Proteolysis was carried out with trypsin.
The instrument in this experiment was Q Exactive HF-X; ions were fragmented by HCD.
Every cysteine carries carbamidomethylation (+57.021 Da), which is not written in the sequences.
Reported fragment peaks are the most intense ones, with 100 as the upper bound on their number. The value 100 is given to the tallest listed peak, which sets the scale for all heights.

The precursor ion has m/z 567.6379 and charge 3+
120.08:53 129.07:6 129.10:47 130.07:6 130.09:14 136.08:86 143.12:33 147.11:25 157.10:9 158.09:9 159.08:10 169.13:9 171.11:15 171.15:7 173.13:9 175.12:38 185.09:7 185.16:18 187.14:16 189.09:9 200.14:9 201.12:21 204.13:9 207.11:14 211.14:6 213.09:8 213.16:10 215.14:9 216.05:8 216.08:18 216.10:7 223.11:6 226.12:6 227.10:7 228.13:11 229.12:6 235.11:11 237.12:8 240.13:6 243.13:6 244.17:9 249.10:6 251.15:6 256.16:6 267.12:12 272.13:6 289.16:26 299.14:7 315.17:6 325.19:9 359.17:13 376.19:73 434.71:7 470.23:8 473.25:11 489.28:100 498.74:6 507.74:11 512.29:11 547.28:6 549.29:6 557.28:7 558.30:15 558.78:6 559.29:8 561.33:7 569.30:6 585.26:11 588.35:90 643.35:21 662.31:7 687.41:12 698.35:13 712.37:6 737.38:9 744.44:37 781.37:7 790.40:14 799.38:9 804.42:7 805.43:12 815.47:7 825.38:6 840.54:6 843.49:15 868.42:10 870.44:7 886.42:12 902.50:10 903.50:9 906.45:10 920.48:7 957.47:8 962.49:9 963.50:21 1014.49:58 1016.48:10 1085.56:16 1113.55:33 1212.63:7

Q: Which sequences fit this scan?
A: SDRPELTSAGVVISGGR
Probability correct: 99%
Could also be: none found

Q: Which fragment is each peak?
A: 129.07 (internal AG); 129.10 (internal GV-CO); 157.10 (internal GV); 158.09 (y1-NH3); 159.08 (internal SA); 173.13 (internal IS-CO); 175.12 (y1); 185.16 (internal VI-CO); 187.14 (internal LT-CO); 189.09 (internal TS); 201.12 (internal IS); 213.16 (internal VI); 215.14 (internal LT); 216.10 (internal SAG); 227.10 (internal PE); 228.13 (internal AGV); 243.13 (internal EL); 256.16 (internal GVV); 272.13 (y3-NH3); 289.16 (y3); 315.17 (internal SAGV); 359.17 (b3); 376.19 (y4); 434.71 (b8-H2O^2); 470.23 (b9-H2O^2); 489.28 (y5); 498.74 (b10-H2O^2); 507.74 (b10^2); 557.28 (b11^2); 585.26 (b5); 588.35 (y6); 687.41 (y7); 698.35 (b6); 744.44 (y8); 815.47 (y9); 868.42 (b8-H2O); 886.42 (b8); 902.50 (y10); 957.47 (b9); 1014.49 (b10); 1085.56 (a11); 1113.55 (b11); 1212.63 (b12)

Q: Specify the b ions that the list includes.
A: b3, b5, b6, b8, b9, b10, b11 and b12.

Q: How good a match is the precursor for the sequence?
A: m/z calculated: 567.6357. Resulting error: +3.9 ppm.

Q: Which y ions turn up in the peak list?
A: y1, y3, y4, y5, y6, y7, y8, y9 and y10.